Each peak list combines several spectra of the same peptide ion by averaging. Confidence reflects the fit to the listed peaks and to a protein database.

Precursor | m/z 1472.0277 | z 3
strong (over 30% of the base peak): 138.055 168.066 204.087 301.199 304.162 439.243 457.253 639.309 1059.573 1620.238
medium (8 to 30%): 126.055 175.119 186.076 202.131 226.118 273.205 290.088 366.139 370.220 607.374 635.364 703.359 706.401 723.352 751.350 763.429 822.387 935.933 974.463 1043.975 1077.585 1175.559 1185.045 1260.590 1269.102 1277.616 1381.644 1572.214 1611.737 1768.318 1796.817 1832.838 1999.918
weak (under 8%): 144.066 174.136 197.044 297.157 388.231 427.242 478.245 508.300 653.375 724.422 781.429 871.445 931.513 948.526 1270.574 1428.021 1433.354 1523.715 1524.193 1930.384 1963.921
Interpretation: [+144.1021]-GVSS[+79.9663]PVAGPAQPPPWPQPAPWSQPAFYDSSEQIASRDER - 0.90
Modified residues: an iTRAQ 4-plex tag on the N-terminus and phosphorylation on S4
Explained intensity: 45%
Backbone bonds with an ion: 12 of 38
Order taken from the database: S4-V6, G8-Q11, P12-W15, P16-A19, P20-Q23, P24-D28, S29-D37
Marked peaks: 174.14: a1, 175.12: y1, 202.13: b1, 226.12: int QP, 273.21: a2, 297.16: int PAQ, 301.20: b2, 304.16: y2, 370.22: b3-18, 388.23: b3, 457.25: b4-98, 478.25: int PPPW, 639.31: y11(2+), 653.38: b6-98, 703.36: int PPPWPQ, 723.35: a6, 751.35: b6, 781.43: b8-98, 822.39: b7, 935.93: y16(2+), 1077.59: b11-98, 1175.56: b11, 1185.05: y20(2+), 1260.59: y11-17, 1277.62: y11, 1381.64: y24(2+), 1611.74: y28-17(2+)

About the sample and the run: Sample origin: Mus musculus. Frag. method: HCD.